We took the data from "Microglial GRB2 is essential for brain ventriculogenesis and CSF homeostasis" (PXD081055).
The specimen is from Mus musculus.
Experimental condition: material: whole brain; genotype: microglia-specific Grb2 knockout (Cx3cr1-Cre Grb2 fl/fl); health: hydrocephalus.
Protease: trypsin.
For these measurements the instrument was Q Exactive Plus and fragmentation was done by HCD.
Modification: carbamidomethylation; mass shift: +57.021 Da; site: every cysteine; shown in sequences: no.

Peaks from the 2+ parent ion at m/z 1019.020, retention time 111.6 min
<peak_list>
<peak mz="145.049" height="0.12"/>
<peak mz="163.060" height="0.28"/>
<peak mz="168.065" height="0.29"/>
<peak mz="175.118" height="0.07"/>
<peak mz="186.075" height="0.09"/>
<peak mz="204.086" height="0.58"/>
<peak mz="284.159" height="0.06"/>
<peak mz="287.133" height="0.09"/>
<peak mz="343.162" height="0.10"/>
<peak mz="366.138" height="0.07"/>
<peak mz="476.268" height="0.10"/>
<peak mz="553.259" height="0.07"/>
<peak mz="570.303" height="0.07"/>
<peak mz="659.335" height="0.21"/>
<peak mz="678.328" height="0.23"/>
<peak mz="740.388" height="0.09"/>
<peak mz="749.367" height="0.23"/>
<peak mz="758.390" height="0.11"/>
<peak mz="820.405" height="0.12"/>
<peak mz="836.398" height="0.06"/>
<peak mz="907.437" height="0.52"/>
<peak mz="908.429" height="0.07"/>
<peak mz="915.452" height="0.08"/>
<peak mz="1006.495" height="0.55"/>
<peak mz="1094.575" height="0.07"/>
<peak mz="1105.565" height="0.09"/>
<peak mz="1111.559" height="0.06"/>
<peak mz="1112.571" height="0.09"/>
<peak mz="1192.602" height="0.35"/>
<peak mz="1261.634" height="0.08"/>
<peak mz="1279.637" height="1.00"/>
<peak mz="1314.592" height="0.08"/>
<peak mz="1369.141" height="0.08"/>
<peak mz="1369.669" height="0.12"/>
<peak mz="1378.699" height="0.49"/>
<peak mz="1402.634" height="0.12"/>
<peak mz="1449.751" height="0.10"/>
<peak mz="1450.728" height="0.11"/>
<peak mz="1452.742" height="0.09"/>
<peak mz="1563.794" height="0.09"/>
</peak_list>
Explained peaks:
476.268,y4
678.328,y6 +SD
749.367,y7 +A
820.405,y8 +A
907.437,y9 +S
1006.495,y10 +V
1105.565,y11 +V
1192.602,y12 +S
1279.637,y13 +S
1378.699,y14 +V
1449.751,y15 +A
1563.794,y16 +N
659.335,b7
758.390,b8 +V
1261.634,y13-H2O
284.159,b3-H2O
740.388,b8-H2O
915.452,b10-NH3
287.133,internal-ATN
Proposed sequence: ISTATNAVSSVVSAASDTVEK (0.99)
Elemental formula: C84H145N23O35
Matched intensity: 63%
Bonds covered: 12 of 20
From protein: 480-kDa ankyrinG (Ank3, W6PPR4)